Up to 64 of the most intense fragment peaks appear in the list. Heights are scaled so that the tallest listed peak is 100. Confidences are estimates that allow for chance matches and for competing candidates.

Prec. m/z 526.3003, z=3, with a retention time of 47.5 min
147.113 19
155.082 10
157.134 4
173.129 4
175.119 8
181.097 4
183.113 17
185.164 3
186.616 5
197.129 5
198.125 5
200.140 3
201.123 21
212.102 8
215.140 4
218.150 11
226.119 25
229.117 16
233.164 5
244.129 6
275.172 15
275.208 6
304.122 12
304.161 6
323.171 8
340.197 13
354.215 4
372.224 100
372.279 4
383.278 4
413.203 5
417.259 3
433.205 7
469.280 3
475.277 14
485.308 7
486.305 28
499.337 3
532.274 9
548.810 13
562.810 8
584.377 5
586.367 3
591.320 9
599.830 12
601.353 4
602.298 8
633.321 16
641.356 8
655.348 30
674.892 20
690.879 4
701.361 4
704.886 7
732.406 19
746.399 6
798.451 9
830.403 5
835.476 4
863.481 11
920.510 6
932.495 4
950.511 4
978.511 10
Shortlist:
1. LDFLRPYSVPNKK (confidence 99%)
Modifications: none
Formula: C74H117N19O19
Calculated monoisotopic mass: 1575.8773 Da
Mass error: +1.1 ppm
Intensity explained: 39%
From protein: Proteasome subunit beta type-7 (PSMB7, Q2TBP0)
Location: 226-238
Species: Bos taurus
Order taken from the database: L4-P6, Y7-V9, P10-N11
Peaks accounted for: 147.11 (y1), 186.62 (y3-NH3^2+), 201.12 (a2), 229.12 (b2), 275.21 (y2), 340.20 (PNK internal), 372.22 (y3-NH3), 417.26 (FLR internal), 469.28 (y4-NH3), 486.31 (y4), 601.35 (y10^2+), 674.89 (y11^2+), 732.41 (y12^2+), 835.48 (y7)

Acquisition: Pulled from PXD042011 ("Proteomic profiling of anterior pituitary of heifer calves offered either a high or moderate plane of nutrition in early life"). The sample derives from Bos taurus. Experimental condition: material: anterior pituitary; treatment: high plane of nutrition; time: 21 weeks of age. The proteins were cleaved with trypsin. MS instrument: Q Exactive HF | fragmentation: HCD.